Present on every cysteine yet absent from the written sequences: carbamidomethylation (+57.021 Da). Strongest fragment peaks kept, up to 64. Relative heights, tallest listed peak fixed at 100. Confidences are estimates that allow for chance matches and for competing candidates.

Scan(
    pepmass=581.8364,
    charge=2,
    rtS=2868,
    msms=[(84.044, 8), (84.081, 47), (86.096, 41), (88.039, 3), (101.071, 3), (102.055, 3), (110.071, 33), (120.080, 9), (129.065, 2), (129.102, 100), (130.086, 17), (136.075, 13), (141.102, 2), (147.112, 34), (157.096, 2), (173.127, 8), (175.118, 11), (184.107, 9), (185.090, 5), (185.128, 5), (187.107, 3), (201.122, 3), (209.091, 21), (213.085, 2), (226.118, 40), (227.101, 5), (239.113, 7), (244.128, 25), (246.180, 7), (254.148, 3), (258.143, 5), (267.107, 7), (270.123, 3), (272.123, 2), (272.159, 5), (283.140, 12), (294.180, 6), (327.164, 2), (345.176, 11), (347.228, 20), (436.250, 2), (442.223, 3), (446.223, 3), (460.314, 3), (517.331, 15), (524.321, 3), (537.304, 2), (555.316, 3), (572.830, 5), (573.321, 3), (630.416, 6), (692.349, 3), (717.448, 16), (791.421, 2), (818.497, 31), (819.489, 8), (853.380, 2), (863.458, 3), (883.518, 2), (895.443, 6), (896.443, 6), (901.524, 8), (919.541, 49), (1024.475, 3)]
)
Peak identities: [(84.081, "immonium K-NH3"), (86.096, "immonium L/I"), (88.039, "a1"), (129.102, "y1-H2O"), (130.086, "y1-NH3"), (147.112, "y1"), (173.127, "internal SL-CO"), (201.122, "internal SL"), (226.118, "b2-H2O"), (227.101, "b2-NH3"), (244.128, "b2"), (246.180, "y2"), (254.148, "internal GIT-H2O"), (258.143, "internal SLG"), (272.159, "internal GIT"), (327.164, "b3-H2O"), (345.176, "b3"), (347.228, "y3"), (446.223, "b4"), (460.314, "y4"), (517.331, "y5"), (524.321, "y10^2"), (572.830, "p-H2O^2"), (573.321, "p-NH3^2"), (630.416, "y6"), (717.448, "y7"), (818.497, "y8"), (901.524, "y9-H2O"), (919.541, "y9")]
Suggested sequence: DKTTSLGITVK
How sure: secure, 99%
Modified residues: none; Calculated mass: 1161.6605 Da; Mass error: -1.9 ppm; Intensity explained: 71%; Backbone bonds with an ion: 10 of 10; Precursor neutral mass: 1161.658 Da

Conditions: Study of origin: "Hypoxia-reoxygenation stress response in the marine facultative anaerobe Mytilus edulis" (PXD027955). Biological source: Mytilus edulis. Digestive gland mitochondria; Pro-Q Diamond phosphoprotein enrichment; short SDS-PAGE, in-gel reduction, alkylation, trypsin digestion, StageTip cleanup; nano-LC reversed phase ESI-MS/MS on Q Exactive Plus, label-free. Conditions of this sample: material: digestive gland mitochondria; extract: phosphoprotein enrichment; treatment: hypoxia-reoxygenation (10 min anoxia, 15 min reoxygenation). The protease used was trypsin.